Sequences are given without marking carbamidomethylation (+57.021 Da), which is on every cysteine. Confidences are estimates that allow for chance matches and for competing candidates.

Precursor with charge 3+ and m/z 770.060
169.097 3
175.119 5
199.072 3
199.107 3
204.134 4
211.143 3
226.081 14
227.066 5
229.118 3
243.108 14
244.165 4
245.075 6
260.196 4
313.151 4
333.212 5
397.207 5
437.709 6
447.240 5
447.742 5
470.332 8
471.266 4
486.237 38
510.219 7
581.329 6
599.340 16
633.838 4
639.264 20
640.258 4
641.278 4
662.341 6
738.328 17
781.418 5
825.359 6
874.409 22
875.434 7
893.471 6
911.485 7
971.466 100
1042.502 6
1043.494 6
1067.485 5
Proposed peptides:
1. EDIKLPNTLNQAPPDAEEVSK [90%]
Modifications: none
Backbone bonds with an ion: 8 of 20
Measured neutral mass: 2307.158 Da
Stretches of unproven order: E1-D2, I3-L5, P6-T8, L9-Q11, P14-D15, A16-E18, V19-K21
Assigned peaks: 169.10 internal AP | 211.14 internal LP | 227.07 b2-H2O | 229.12 internal DI | 243.11 internal NQ | 245.08 b2 | 313.15 internal PNT | 333.21 y3 | 397.21 b7-NH3^2 | 437.71 y8^2 | 447.24 b8-H2O^2 | 447.74 b8-H2O^2 13C | 486.24 y9^2 | 510.22 internal PPDAE | 581.33 b5-H2O | 599.34 b5 | 633.84 b11^2 | 639.26 internal PPDAEE | 641.28 internal PDAEEV | 662.34 y6 | 874.41 y8 | 893.47 b8-H2O | 911.49 b8 | 971.47 y9 | 1042.50 y10

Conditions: The origin of the sample is Phaeocystis antarctica. The study examines how the Antarctic haptophyte Phaeocystis antarctica responds to a matrix of iron and vitamin B12 conditions, testing whether it requires B12. Cultures were analysed by label-free shotgun proteomics with proteogenomics, which detected a B12-independent methionine synthase fusion protein (MetE-fusion). Proteolysis: trypsin. The mass spectrometer used for acquisition was Q Exactive.